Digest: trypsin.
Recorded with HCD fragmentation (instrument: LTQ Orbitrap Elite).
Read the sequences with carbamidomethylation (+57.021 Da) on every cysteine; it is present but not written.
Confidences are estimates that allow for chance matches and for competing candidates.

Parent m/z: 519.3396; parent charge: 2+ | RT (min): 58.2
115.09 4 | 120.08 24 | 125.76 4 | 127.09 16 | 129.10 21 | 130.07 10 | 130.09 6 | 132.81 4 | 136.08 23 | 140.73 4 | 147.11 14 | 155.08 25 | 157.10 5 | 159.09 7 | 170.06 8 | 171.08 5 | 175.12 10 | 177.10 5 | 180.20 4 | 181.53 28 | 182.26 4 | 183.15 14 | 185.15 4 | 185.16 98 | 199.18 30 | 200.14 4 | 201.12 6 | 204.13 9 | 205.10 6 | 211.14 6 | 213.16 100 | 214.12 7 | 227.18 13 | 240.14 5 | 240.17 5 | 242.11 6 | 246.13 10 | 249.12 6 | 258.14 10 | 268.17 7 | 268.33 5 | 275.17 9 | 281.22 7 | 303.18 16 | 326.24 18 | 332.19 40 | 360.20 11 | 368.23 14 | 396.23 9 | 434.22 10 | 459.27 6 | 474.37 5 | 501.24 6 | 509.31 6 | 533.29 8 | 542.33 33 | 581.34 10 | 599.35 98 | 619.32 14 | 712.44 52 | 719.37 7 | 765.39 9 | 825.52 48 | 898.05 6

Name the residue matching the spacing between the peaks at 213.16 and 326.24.
The separation is 113.08, consistent with leucine or isoleucine (L/I) at residue mass 113.08.

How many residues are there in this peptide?
Peptide length = 11 residues.

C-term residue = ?
K (lysine).

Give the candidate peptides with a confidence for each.
VLLLGPIGAGK [confident]

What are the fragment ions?
213.16 is b2; 185.16 is a2; 599.35 is y7; 712.44 is y8; 825.52 is y9; 332.19 is y4; 542.33 is y6; 199.18 is LL-CO internal; 155.08 is GP internal; 129.10 is y1-H2O; 326.24 is b3; 127.09 is GP-CO internal; 147.11 is y1; 183.15 is PI-CO internal; 227.18 is LL internal; 258.14 is y3-NH3; 275.17 is y3; 396.23 is PIGAG internal; 204.13 is y2; 268.17 is LGP internal; 130.09 is y1-NH3; 211.14 is PI internal

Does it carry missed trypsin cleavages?
Missed sites: 0.

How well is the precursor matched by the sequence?
The computed m/z is 519.3395; the error is therefore +0.2 ppm.